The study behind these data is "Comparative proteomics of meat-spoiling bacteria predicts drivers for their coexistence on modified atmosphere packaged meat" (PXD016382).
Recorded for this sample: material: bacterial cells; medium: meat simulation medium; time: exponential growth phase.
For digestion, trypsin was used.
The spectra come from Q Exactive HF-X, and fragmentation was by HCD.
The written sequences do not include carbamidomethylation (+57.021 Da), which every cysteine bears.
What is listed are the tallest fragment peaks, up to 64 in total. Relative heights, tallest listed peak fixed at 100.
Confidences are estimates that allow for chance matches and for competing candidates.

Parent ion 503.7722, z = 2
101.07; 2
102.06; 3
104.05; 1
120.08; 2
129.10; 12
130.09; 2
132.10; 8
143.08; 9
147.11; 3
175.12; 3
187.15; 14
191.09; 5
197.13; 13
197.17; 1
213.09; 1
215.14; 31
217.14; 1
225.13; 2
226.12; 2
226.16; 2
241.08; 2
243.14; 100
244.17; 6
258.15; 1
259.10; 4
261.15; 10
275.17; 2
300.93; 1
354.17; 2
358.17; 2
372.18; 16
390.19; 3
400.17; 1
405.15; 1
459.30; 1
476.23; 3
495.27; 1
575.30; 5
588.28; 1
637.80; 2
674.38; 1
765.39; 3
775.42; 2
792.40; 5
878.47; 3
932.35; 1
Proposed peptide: TLSMDAIQK (99%)
Modified residues: none; Molecular formula: C42H75N11O15S; Theoretical neutral mass: 1005.5165 Da; Bonds covered: 4 of 8; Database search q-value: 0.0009; Neutral mass: 1005.530 Da; Order not shown by the fragments: T1-L2, S3-D5, A6-I7
Matched peaks: {"147.11": "y(1)+", "275.17": "y(2)+", "459.30": "y(4)+", "792.40": "y(7)+", "215.14": "b(2)+", "129.10": "y(1)-H2O+", "130.09": "y(1)-NH3+", "258.15": "y(2)-NH3+", "197.13": "b(2)-H2O+", "187.15": "a(2)+", "405.15": "internal-SMDA", "101.07": "imm. Q", "104.05": "imm. M"}